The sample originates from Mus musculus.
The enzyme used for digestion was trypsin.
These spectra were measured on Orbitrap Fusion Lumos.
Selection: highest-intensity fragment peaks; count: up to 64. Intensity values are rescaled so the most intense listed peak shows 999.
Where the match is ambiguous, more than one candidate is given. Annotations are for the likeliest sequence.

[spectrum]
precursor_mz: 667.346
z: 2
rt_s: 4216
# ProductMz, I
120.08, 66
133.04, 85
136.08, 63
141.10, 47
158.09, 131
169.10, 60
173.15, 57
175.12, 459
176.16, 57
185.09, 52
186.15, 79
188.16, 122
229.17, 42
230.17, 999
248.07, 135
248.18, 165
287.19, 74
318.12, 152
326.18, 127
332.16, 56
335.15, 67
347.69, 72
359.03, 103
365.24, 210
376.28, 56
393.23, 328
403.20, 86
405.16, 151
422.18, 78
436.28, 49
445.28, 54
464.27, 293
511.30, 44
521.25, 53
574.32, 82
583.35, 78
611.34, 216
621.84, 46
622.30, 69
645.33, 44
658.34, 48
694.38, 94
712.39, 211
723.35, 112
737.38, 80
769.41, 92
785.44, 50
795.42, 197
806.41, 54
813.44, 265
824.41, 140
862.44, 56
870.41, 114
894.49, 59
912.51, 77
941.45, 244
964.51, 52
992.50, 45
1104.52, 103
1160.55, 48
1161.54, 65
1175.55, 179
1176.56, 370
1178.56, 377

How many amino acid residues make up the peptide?
The peptide has 9 residues.

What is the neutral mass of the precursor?
1332.677 Da, found by subtracting 1.00728 from the m/z and multiplying the difference by 2.

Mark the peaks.
immonium F: 120.08
immonium C(cam): 133.04
immonium Y: 136.08
y1-NH3: 158.09
y1: 175.12
whole tag: 230.17
int. SC[Carbamidomethyl]: 248.07
y2-NH3: 318.12
y2: 335.15
a1: 365.24
b1: 393.23
y3-NH3: 405.16
y3: 422.18
a2: 436.28
b2: 464.27
y4: 521.25
a3: 583.35
b3: 611.34
y5: 622.30
precursor-H2O++: 658.34
b4-H2O: 694.38
b4: 712.39
y6: 723.35
a5: 785.44
b5-H2O: 795.42
b5: 813.44
y7: 870.41
b6-H2O: 894.49
b6: 912.51
y8: 941.45

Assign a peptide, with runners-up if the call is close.
[TMT6plex]-YAFTTVSC[Carbamidomethyl]R - very strong

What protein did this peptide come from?
Inter-alpha-trypsin inhibitor heavy chain H5 (Itih5, Q8BJD1), residues 64 to 72; the same sequence is also encoded elsewhere (other genes: 1).

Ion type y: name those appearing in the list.
y1, y2, y3, y4, y5, y6, y7 and y8.

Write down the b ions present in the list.
b1, b2, b3, b4, b5 and b6.